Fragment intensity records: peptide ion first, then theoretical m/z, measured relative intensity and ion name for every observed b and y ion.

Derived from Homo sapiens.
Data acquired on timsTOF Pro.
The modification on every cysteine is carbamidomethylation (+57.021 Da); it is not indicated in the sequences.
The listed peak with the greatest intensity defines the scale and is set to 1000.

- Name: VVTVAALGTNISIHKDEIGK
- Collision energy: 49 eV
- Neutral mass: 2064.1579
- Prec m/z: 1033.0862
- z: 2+
                  m/z    relative abundance            annotation
-----------------------------------------------------------------
              300.192                   258                  b(3)
              399.260                   543                  b(4)
              470.297                   430                  b(5)
              541.334                  1000                  b(6)
              561.288                   253                  y(5)
              654.419                   258                  b(7)
              689.383                   539                  y(6)
              711.440                   466                  b(8)
              812.488                   271                  b(9)
              826.442                   747                  y(7)
              939.526                   213                  y(8)
             1026.558                   335                  y(9)
             1039.615                   249                 b(11)
             1139.642                   177                 y(10)
             1253.685                   190                 y(11)
             1354.733                   271                 y(12)
             1411.754                   109                 y(13)
             1504.885                   321                 b(15)

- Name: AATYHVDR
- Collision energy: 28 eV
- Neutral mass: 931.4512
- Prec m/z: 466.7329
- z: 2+
                  m/z    relative abundance            annotation
-----------------------------------------------------------------
              389.214                  1000                  y(3)
              526.273                   760                  y(4)
              544.251                   442                  b(5)
              689.337                   711                  y(5)
              790.384                   760                  y(6)

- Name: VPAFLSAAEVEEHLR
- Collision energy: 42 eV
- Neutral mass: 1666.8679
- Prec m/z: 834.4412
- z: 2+
                  m/z    relative abundance            annotation
-----------------------------------------------------------------
              197.128                   287                  b(2)
              268.166                   444                  b(3)
              288.203                  1000                  y(2)
              415.234                   876                  b(4)
              425.262                   326                  y(3)
              528.318                   787                  b(5)
              554.305                   360                  y(4)
              615.350                   382                  b(6)
              683.347                   449                  y(5)
              686.387                   365                  b(7)
              757.424                   522                  b(8)
              782.416                   444                  y(6)
              886.467                   388                  b(9)
              911.458                   343                  y(7)
              982.495                   927                  y(8)
             1053.532                  1000                  y(9)
             1140.564                   596                 y(10)
             1243.620                   573                 b(12)
             1253.648                   337                 y(11)
             1400.717                   332                 y(12)
             1471.754                   354                 y(13)